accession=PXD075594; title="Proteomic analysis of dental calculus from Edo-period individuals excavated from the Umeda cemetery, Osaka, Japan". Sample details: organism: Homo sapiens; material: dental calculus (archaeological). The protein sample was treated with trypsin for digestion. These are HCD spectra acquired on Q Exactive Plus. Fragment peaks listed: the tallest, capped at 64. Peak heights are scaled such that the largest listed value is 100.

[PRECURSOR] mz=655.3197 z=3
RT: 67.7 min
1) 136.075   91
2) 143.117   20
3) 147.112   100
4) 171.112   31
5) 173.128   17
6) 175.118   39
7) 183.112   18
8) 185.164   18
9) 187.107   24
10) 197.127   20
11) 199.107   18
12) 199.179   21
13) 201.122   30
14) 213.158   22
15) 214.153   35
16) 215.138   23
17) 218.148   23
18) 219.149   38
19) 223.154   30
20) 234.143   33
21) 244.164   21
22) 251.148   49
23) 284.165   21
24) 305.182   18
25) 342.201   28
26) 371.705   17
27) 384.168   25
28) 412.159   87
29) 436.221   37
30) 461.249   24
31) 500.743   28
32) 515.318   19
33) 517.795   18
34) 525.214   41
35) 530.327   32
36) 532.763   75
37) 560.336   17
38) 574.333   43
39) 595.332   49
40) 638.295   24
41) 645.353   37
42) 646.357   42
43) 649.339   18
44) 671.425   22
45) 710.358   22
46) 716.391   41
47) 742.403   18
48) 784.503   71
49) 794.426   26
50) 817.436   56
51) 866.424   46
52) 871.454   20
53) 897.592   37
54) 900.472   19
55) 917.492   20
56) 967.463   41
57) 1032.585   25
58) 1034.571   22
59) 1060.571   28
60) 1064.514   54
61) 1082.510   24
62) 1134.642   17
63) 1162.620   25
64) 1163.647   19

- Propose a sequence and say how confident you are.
  LTRSHFEEM[Oxidation]TADLLER
Certainty: almost certain

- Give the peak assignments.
  175.118	y1
197.127	b2-H2O
215.138	b2
342.201	internal-DLL
371.705	b6 2+
436.221	b7 2+
500.743	b8 2+
530.327	y4
595.332	b5
645.353	y5
716.391	y6
742.403	b6
817.436	y7
900.472	y8-CH4SO

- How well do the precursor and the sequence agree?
  The theoretical m/z is 655.3229, which gives an error of -4.9 ppm.

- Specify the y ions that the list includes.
  y1, y4, y5, y6 and y7.